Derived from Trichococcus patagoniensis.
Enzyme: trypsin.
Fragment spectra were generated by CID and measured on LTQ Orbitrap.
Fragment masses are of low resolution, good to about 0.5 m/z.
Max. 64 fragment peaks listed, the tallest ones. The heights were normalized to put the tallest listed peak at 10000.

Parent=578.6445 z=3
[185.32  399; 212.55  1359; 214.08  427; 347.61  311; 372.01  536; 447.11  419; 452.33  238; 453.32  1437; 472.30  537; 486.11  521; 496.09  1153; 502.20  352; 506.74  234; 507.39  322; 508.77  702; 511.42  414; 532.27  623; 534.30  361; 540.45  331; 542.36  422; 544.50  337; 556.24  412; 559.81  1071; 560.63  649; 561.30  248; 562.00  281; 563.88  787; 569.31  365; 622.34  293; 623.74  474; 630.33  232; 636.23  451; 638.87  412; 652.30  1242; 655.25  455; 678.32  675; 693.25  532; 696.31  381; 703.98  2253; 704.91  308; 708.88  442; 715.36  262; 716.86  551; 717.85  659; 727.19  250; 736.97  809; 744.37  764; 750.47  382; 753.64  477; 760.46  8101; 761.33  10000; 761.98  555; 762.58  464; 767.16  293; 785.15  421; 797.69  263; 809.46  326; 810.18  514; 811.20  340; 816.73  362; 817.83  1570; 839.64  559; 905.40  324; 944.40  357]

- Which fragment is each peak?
  678.32,y6
905.40,y8
453.32,y8++
652.30,y12++
761.33,y14++
817.83,y15++

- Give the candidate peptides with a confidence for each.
  - VLSMGPEDVKAFEALK	99%

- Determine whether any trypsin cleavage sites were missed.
  1 missed, following K10.